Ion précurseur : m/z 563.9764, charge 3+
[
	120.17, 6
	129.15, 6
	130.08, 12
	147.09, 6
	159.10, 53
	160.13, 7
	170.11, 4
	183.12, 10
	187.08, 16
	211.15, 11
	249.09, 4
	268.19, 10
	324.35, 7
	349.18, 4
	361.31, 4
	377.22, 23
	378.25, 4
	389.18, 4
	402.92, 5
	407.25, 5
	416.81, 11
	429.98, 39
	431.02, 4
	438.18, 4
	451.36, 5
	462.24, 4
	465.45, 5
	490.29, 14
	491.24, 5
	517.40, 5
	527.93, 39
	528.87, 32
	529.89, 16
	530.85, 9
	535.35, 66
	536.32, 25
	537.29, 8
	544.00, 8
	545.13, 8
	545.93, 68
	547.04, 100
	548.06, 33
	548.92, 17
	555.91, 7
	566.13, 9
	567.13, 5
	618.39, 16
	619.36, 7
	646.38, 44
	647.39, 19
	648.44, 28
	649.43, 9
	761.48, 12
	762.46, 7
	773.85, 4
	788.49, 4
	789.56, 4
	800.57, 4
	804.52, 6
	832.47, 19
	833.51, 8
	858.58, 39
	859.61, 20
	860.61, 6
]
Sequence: (-17.03)-QHQLGVWPLLPGSFK, probability 0.99
Modified residues: cyclisation to pyroglutamate on the N-terminus
Backbone bonds with an ion: 9 of 14
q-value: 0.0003
From protein: Coagulation factor V (F5, P12259)
Location: 1856-1870
Identified fragments: 120.17 (imm. F), 129.15 (y1-H2O), 130.08 (y1-NH3), 147.09 (y1), 159.10 (imm. W), 249.09 (b2), 268.19 (y5^2), 349.18 (a3), 377.22 (b3), 378.25 (b3 isotope), 416.81 (b7^2), 429.98 (y8^2), 465.45 (b8^2), 490.29 (b4), 491.24 (b4 isotope), 517.40 (y5-H2O), 535.35 (y5), 536.32 (y5 isotope), 646.38 (b6), 647.39 (b6 isotope), 648.44 (y6), 649.43 (y6 isotope), 761.48 (y7), 762.46 (y7 isotope), 832.47 (b7), 833.51 (b7 isotope), 858.58 (y8), 859.61 (y8 isotope)

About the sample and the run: Organism: Homo sapiens. Conditions of this sample: material: neuron-derived exosomes from blood plasma; extract: L1CAM immunocapture, S-trap tryptic digest. Proteins were proteolysed with trypsin. The instrument was Orbitrap Fusion, and the fragmentation method was HCD. Expect fragment mass errors of up to 0.5 m/z.